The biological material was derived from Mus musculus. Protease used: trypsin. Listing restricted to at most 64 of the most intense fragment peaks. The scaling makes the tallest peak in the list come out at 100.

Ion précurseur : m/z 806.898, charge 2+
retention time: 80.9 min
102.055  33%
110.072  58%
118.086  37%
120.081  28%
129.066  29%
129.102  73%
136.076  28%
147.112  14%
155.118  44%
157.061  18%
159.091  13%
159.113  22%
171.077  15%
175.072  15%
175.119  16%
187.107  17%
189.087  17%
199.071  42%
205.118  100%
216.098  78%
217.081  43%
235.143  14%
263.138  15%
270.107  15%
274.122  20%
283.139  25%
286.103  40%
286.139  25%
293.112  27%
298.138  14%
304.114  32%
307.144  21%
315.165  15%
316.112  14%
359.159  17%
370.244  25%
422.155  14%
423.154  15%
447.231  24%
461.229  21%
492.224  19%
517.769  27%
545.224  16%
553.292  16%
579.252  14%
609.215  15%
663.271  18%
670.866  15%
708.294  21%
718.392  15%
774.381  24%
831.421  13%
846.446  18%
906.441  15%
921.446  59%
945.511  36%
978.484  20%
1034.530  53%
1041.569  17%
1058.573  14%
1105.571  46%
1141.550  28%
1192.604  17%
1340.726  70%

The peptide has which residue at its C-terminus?
The residue is valine (V).

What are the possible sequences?
KAAVQM[+15.9949]EFLASSESV - 0.99

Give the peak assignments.
102.055  imm E
118.086  y1
120.081  imm F
187.107  y2-H2O
205.118  y2
286.103  int. SSE-H2O
304.114  int. SSE
370.244  b4
461.229  b8++
517.769  b9++
553.292  b10++
774.381  b7
921.446  b8
1034.530  b9
1041.569  b10-CH4SO
1105.571  b10
1192.604  b11

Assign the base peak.
At m/z 205.118 the ion is y2, which denotes the last 2 residues (SV), charge 1+.